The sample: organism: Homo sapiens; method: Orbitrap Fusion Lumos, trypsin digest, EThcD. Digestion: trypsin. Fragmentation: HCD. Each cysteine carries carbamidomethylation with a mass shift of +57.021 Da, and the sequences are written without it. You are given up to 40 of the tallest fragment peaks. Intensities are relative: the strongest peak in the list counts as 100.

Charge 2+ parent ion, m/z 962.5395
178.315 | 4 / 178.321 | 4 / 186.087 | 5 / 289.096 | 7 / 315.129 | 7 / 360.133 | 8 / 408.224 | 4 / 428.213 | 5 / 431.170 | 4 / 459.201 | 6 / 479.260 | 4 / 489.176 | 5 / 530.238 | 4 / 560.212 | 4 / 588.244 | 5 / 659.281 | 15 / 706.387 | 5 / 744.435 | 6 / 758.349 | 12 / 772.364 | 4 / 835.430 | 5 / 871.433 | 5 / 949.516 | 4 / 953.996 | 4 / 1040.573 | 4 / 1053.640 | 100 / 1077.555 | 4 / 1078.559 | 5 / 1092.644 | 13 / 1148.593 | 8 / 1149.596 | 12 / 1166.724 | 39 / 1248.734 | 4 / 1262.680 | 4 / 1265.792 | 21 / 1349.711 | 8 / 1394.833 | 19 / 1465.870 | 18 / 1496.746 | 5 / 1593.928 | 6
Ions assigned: 744.435 is y(7), 1053.640 is y(10) +PLV, 1166.724 is y(11) +I, 1265.792 is y(12) +V, 1394.833 is y(13) +E, 1465.870 is y(14) +A, 1593.928 is y(16) +GA, 459.201 is b(5), 530.238 is b(6) +A, 659.281 is b(7) +E, 758.349 is b(8) +V, 871.433 is b(9) +I, 289.096 is int. ACG, 360.133 is int. ACGA
Candidate: VACGAAEVIPLVAVTNLAR
Confidence: probable
Modified residues: only the fixed ones
Chemical formula: C84H146N24O25S
Share of listed intensity explained: 66%
Bond coverage: 7 of 18
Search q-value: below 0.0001
Neutral mass: 1923.064 Da
Probable co-eluting peptide: NAELM(ox)SLAEIEGGIAGFGK, 2+, precursor 961.98. Ions: 186.087 is b(2), 315.129 is b(3), 408.224 is y(4), 428.213 is b(4), 479.260 is y(5), 706.387 is y(8), 835.430 is y(9), 1077.555 is y(11), 1148.593 is y(12)